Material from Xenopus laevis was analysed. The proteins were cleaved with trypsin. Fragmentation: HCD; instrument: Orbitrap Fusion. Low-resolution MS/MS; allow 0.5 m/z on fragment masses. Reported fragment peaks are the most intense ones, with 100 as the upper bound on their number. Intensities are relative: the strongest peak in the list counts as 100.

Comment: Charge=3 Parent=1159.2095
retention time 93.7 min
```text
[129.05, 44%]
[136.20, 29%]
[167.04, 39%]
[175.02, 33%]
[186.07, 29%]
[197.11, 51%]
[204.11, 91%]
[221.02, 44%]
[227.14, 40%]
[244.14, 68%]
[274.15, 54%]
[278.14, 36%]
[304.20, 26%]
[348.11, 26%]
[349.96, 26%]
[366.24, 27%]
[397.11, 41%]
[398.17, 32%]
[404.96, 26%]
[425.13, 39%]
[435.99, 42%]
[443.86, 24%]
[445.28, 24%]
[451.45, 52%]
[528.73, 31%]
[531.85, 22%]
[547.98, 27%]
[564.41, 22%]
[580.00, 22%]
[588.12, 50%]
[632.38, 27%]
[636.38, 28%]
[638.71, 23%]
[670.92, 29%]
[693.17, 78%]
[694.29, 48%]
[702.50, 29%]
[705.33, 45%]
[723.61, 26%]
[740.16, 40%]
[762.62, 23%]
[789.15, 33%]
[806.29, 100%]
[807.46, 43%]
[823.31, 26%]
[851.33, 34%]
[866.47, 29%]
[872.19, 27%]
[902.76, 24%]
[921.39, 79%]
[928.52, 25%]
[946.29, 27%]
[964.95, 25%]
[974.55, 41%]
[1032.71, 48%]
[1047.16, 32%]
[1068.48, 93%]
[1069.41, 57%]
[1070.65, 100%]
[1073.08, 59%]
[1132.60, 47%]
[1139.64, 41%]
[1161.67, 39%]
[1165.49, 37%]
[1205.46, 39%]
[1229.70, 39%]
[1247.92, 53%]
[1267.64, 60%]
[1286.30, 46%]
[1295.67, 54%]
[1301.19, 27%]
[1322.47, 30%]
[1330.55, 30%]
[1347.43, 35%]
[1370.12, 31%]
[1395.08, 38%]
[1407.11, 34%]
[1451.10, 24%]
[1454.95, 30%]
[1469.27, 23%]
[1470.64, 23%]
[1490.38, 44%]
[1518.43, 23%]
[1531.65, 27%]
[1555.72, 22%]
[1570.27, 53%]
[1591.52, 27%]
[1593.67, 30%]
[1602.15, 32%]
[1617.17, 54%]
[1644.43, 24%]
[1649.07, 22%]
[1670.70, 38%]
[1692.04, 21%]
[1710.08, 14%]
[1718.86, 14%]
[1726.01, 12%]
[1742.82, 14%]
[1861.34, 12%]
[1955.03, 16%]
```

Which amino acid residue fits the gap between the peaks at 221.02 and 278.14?
Delta = 57.12; match: glycine (G) (residue mass 57.02).

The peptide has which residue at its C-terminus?
Arginine, written R.

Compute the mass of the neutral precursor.
Multiplying (m/z − 1.00728) by 3 gives a neutral mass of 3474.607 Da.

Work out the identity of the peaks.
y1 175.02; y5 636.38; y6 693.17; y7 806.29; y8 921.39; y9 1068.48; y11 1295.67; y30^2+ 1710.08; b2 221.02; b3 278.14; b4 425.13; b13^2+ 723.61; b18-H2O^2+ 964.95; imm Y 136.20; y7 isotope 807.46; y9 isotope 1069.41

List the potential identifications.
1. GYGFIEYDKAQSSQDAVSSM(ox)NLFDLGGQYLR: very high, 99%

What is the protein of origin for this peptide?
RRM domain-containing protein (XELAEV_18032548mg, A0A974CQ70), residues 252 to 282 (other genes whose proteins hold it: 1).

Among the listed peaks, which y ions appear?
y1, y5, y6, y7, y8, y9, y11 and y30.

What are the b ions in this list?
b2, b3, b4 and b13.

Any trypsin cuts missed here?
1, namely after K9.